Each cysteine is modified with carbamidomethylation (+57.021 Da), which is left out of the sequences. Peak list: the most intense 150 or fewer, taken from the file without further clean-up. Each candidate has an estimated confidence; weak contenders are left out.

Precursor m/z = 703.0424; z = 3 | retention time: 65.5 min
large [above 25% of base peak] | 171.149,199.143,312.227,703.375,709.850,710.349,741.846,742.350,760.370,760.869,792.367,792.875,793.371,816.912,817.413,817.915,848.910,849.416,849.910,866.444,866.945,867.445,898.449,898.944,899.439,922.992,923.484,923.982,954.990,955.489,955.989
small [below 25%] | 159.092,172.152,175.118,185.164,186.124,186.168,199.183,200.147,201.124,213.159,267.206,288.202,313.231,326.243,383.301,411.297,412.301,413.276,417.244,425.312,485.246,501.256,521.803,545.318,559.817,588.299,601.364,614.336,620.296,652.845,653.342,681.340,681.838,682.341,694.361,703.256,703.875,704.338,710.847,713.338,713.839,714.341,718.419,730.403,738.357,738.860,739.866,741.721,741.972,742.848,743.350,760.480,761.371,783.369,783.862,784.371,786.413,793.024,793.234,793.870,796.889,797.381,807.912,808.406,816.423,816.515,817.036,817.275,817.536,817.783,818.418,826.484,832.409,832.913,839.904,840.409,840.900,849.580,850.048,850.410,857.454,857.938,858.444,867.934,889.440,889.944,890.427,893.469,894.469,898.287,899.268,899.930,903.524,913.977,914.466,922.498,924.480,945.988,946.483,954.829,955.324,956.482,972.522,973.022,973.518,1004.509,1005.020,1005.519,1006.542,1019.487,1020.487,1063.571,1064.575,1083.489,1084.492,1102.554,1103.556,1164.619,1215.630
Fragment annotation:
159.092	imm(W)
171.149	a2
172.152	a2 iso1
175.118	y1
185.164	int VI-CO
186.168	int VI-CO iso1
199.143	b2
200.147	b2 iso1
213.159	int VI
312.227	b3
313.231	b3 iso1
326.243	int IVL
383.301	a4
411.297	b4
412.301	b4 iso1
425.312	int VIVL
501.256	int TGWR
588.299	y11-CH4SO++
620.296	y11++
681.340	y12-CH4SO++
681.838	y12-CH4SO++ iso1
682.341	y12-CH4SO++ iso2
709.850	y13-CH4SO++
710.349	y13-CH4SO++ iso1
710.847	y13-CH4SO++ iso2
713.338	y12++
713.839	y12++ iso1
714.341	y12++ iso2
741.846	y13++
742.350	y13++ iso1
742.848	y13++ iso2
743.350	y13++ iso3
760.370	y14-CH4SO++
760.869	y14-CH4SO++ iso1
761.371	y14-CH4SO++ iso2
783.369	y14-H2O++
783.862	y14-NH3++
784.371	y14-NH3++ iso1
792.367	y14++
792.875	y14++ iso1
793.371	y14++ iso2
793.870	y14++ iso3
816.912	y15-CH4SO++
817.413	y15-CH4SO++ iso1
817.915	y15-CH4SO++ iso2
818.418	y15-CH4SO++ iso3
839.904	y15-H2O++
840.409	y15-H2O++ iso1
848.910	y15++
849.416	y15++ iso1
849.910	y15++ iso2
850.410	y15++ iso3
866.444	y16-CH4SO++
866.945	y16-CH4SO++ iso1
867.445	y16-CH4SO++ iso2
889.440	y16-H2O++
889.944	y16-NH3++
893.469	b17++
898.449	y16++
898.944	y16++ iso1
899.439	y16++ iso2
922.992	y17-CH4SO++
945.988	y17-H2O++
946.483	y17-NH3++
954.990	y17++
955.489	y17++ iso1
955.989	y17++ iso2
972.522	y18-CH4SO++
973.022	y18-CH4SO++ iso1
973.518	y18-CH4SO++ iso2
1004.509	y18++
1019.487	y10-CH4SO
1020.487	y10-CH4SO iso1
1083.489	y10
1084.492	y10 iso1
Suggested sequence: VVIVLTGWRPGSGFTNTM[Oxidation]R - likely, 80%; VVIVLTGWRP[Oxidation]GSGFTNTMR - long shot, 15%
Measured neutral mass: 2106.105 Da

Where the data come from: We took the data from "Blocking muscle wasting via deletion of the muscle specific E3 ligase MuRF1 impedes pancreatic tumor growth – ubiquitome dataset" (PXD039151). Derived from Mus musculus. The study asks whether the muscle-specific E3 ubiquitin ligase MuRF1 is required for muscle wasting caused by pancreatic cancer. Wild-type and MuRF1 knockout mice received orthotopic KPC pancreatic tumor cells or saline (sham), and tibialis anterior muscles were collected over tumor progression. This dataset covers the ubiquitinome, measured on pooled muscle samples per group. Sample details: material: tibialis anterior muscle (pooled); extract: diGly (K-ε-GG) ubiquitin remnant peptide enrichment. The protein sample was treated with trypsin for digestion. Mass spectrometer Orbitrap Fusion Lumos, fragmentation HCD.